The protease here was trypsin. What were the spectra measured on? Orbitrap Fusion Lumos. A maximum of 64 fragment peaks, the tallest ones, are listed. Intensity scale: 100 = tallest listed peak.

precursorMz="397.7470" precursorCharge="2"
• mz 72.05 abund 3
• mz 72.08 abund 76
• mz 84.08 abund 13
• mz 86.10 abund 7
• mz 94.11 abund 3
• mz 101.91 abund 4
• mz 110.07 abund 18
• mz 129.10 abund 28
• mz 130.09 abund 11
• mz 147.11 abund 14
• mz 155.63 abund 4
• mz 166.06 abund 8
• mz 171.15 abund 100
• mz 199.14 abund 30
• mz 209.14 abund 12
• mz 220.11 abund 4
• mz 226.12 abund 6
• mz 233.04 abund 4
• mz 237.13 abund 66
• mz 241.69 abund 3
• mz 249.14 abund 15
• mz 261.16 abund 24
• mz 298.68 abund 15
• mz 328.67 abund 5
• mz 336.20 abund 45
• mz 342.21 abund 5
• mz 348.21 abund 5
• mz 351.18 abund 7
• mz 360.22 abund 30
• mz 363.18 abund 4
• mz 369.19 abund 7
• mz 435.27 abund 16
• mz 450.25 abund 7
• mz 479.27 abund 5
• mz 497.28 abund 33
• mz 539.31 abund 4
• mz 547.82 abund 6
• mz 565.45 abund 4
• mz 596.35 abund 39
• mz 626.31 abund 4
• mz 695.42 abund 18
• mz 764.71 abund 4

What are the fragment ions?
147.11 -> y1 | 261.16 -> y2 | 360.22 -> y3 | 497.28 -> y4 | 249.14 -> y4(2+) | 596.35 -> y5 | 298.68 -> y5(2+) | 695.42 -> y6 | 348.21 -> y6(2+) | 199.14 -> b2 | 435.27 -> b4 | 129.10 -> y1-H2O | 130.09 -> y1-NH3 | 342.21 -> y3-H2O | 479.27 -> y4-H2O | 171.15 -> a2 | 209.14 -> int(VH-CO) | 237.13 -> int(VH) | 336.20 -> int(VVH) | 351.18 -> int(HVN) | 450.25 -> int(VHVN) | 72.08 -> imm. V | 84.08 -> imm. K-NH3 | 110.07 -> imm. H

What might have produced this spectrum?
1) VVVHVNK (confidence 99%)

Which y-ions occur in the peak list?
y1, y2, y3, y4, y5 and y6.

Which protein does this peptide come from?
Leucine rich repeat protein (PIOMA14_I_1930, A0A0S3ULT8), residues 39 to 45 (other genes whose proteins hold it: 1).

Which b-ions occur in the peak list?
b2 and b4.

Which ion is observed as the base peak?
What appears at m/z 171.15 is a2, namely the first 2 residues (VV), charge 1+, minus CO.